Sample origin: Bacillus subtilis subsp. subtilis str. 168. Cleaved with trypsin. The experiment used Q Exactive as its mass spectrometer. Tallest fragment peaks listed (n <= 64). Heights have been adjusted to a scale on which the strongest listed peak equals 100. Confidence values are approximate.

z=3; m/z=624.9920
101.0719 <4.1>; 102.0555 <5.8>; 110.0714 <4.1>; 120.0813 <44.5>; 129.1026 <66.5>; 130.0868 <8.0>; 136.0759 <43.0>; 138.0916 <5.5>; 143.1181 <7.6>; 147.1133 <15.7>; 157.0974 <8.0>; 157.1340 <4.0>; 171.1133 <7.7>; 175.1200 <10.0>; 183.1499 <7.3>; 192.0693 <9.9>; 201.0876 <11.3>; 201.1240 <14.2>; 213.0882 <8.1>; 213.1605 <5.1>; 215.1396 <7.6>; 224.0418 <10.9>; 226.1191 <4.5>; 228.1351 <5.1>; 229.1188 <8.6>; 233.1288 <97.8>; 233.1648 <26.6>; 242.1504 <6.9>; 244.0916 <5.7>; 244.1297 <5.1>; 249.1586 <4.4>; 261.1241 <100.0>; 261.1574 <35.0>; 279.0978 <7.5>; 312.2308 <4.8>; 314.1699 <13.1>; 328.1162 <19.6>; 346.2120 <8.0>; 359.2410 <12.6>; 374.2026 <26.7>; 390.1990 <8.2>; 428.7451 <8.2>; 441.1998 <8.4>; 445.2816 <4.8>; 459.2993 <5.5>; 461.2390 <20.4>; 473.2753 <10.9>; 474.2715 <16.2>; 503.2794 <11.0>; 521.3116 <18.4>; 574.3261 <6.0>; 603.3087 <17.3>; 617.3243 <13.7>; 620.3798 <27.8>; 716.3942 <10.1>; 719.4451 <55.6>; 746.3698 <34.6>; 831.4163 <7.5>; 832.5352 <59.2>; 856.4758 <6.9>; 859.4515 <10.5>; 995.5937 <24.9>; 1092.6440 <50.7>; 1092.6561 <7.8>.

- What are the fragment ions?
  y(1)-H2O	129.10
imm F	120.08
b(2)	261.16
y(6)	746.37
a(2)	233.16
b(4)	461.24
int(PDD)	328.12
y(1)	147.11
y(5)	617.32
int(IAE)	314.17
y(4)	503.28
y(7)	859.45
int(IPDD)	441.20
y(3)	390.20
y(1)-NH3	130.09
b(5)	574.33
imm E	102.06

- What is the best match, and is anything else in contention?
  FIAEIPDDLLENLNEK [confident]